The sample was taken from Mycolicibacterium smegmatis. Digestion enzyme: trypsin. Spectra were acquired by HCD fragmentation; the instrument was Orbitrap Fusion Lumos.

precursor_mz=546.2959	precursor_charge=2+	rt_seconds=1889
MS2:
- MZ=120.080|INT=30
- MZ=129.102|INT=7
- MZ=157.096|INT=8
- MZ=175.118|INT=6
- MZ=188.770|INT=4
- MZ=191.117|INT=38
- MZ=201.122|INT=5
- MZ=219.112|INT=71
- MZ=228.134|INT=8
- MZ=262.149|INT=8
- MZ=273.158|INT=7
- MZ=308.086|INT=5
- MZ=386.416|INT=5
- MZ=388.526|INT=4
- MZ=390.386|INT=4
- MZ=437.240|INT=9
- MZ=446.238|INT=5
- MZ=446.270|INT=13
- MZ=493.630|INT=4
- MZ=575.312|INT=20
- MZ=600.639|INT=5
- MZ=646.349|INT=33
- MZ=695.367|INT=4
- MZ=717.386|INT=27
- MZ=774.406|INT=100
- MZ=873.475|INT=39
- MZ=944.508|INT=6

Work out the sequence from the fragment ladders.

Neutral mass 1090.577 Da (precursor m/z 546.2959, 2+).

y series, C-terminal end first, starting from the mass of water plus a proton (19.018):
y1 175.118: +156.100 = R
y2 262.149: +87.031 = S
y4 446.270: +184.121 = a gap, perhaps A + L/I
y5 575.312: +129.042 = E
y6 646.349: +71.037 = A
y7 717.386: +71.037 = A
y8 774.406: +57.020 = G
y9 873.475: +99.069 = V
y10 944.508: +71.033 = A
MH+ minus the last y ion: 147.08 = F

b ions: N-terminus first, starting mass one proton (1.007):
b2 219.112: +218.105 = a gap, perhaps A + F
b 446.238: +227.126 = a gap, perhaps A + R, or L/I + N, or Q + V

The steps fix FAVGAAE(184.121 Da)SR, where a mass stands for residues that they leave open.

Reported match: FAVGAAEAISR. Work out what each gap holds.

- AI: calculated 184.121, observed 184.121
Peptide mass: 1090.577 Da (calculated).

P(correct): 0.99
Annotation:
mz,ion
175.12,y1+
262.15,y2+
446.27,y4+
575.31,y5+
646.35,y6+
717.39,y7+
774.41,y8+
873.48,y9+
437.24,y9++
944.51,y10+
219.11,b2+
446.24,b5+
191.12,a2+
129.10,int VG-CO
157.10,int VG
201.12,int IS
228.13,int AVG
120.08,imm(F)